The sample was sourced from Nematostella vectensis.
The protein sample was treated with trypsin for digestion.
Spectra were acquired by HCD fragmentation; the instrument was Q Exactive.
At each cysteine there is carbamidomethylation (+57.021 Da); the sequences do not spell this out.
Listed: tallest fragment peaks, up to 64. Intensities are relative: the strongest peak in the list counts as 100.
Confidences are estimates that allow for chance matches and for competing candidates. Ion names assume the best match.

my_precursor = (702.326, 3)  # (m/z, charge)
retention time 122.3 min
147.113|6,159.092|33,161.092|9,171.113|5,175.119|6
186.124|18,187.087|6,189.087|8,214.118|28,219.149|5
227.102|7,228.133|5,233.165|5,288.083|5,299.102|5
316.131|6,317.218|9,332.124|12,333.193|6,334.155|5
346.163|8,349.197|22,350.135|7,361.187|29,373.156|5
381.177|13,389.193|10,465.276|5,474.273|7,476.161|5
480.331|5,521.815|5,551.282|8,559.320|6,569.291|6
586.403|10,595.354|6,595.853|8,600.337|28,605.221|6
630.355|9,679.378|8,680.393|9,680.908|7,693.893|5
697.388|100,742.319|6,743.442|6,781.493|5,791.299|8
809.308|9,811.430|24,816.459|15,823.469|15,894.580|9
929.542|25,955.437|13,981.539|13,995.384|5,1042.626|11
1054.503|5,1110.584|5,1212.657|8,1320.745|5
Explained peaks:
- 147.113: y_1 +K
- 317.218: y_3 +GI
- 600.337: y_6 +PAD
- 697.388: y_7 +P
- 349.197: y_7^2+
- 811.430: y_8 +N
- 981.539: y_10 +GL
- 1110.584: y_11 +E
- 189.087: b_2 +TS
- 476.161: b_5 +DGD
- 809.308: b_7 +FW
- 995.384: b_8 +W
- 679.378: y_7-18
- 605.221: b_6-18
- 791.299: b_7-18
- 161.092: a_2
- 171.113: internal GL
- 228.133: internal LN
- 288.083: internal DGD
- 316.131: internal WE
- 334.155: internal FW
- 381.177: internal PPAD
- 551.282: internal PPADGI
- 159.092: immonium W
Ranked matches: {"TSDGDFWWEGLNPPADGIK": "99%"}
Formula: C96H133N23O31; Intensity explained: 48%; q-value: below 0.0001; Taxon: Nematostella vectensis; Neutral mass: 2103.956 Da; Order taken from the database: T1-S2, D3-D5, F6-W7, G10-L11, P14-D16, G17-I18